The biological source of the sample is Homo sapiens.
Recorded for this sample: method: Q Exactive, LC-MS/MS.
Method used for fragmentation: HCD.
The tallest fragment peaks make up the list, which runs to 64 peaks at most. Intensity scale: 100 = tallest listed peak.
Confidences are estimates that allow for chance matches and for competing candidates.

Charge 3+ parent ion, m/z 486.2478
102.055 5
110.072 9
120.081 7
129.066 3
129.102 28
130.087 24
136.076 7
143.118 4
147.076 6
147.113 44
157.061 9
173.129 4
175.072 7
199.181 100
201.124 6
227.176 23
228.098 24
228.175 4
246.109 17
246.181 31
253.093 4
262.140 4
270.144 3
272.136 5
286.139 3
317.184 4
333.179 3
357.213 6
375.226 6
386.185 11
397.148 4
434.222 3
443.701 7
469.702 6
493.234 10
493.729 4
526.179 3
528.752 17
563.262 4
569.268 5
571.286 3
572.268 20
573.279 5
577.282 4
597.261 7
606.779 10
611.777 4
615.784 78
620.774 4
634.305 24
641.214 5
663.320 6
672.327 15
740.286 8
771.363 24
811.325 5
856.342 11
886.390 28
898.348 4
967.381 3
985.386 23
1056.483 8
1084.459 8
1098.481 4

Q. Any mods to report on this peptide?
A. Modifications to report: none.

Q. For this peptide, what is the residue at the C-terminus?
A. Lysine (K)

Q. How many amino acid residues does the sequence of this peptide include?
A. The peptide is 14 residues long.

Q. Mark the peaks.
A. y1 +K = 147.113, y2 +V = 246.181, y3 +E = 375.226, y5 +SD = 577.282, y6 +G = 634.305, y7 +H = 771.363, y7(2+) = 386.185, y8 +D = 886.390, y8(2+) = 443.701, y9(2+) +V = 493.234, y10(2+) +A = 528.752, y11(2+) +S = 572.268, y12(2+) +S = 615.784, y13(2+) +L = 672.327, b2 +LL = 227.176, y1-H2O = 129.102, y1-NH3 = 130.087, y3-H2O = 357.213, y11-H2O(2+) = 563.262, y12-H2O(2+) = 606.779, y13-H2O(2+) = 663.320, a2 = 199.181, internal SS-CO = 147.076, internal SS-H2O = 157.061, internal LS-CO = 173.129, internal SS = 175.072, internal LS = 201.124, internal SSA-H2O = 228.098, internal SSA = 246.109, internal DH = 253.093, internal AVD = 286.139, internal DHGS = 397.148, E immonium = 102.055, H immonium = 110.072

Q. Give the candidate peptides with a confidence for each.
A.
1) LLSSAVDHGSDEVK (0.99)

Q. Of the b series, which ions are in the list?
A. b2.

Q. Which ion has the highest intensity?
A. Identity of m/z 199.181: a2 - the first 2 residues (LL), charge 1+, minus CO.

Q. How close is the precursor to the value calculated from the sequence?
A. The expected m/z is 486.2475, making the error +0.7 ppm.